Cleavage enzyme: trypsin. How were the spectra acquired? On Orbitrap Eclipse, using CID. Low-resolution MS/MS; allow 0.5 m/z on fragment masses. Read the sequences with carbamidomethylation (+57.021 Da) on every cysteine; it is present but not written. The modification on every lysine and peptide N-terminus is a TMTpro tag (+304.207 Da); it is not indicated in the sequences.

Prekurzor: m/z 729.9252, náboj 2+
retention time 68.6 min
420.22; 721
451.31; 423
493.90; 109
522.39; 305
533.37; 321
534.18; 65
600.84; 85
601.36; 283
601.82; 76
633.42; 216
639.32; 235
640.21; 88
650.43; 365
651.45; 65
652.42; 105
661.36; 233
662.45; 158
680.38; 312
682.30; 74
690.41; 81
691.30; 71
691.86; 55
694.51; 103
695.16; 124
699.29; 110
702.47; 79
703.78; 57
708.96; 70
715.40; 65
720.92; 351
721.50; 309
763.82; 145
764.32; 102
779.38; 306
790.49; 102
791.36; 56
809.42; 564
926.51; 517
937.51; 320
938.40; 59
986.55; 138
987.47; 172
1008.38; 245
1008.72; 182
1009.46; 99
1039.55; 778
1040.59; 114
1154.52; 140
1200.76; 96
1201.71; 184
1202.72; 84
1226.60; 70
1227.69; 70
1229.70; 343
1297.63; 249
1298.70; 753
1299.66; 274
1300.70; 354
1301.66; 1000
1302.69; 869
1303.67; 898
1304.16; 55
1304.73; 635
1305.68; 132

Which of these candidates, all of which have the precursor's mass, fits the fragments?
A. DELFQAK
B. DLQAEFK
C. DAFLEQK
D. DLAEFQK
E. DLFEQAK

E, i.e. DLFEQAK. Totals of matched b and y ions: 9 for A, 7 for B, 4 for C, 6 for D and 12 for E.

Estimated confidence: almost certain
Labelled peaks:
1039.55 → y6
420.22 → b1
809.42 → b4
926.51 → y5
451.31 → y1
650.43 → y3
720.92 → precursor-H2O²⁺
533.37 → b2
937.51 → b5
680.38 → b3
779.38 → y4
522.39 → y2
1008.38 → b6
633.42 → y3-NH3
1040.59 → y6 M+1
652.42 → a3
534.18 → b2 M+1
651.45 → y3 M+1
938.40 → b5 M+1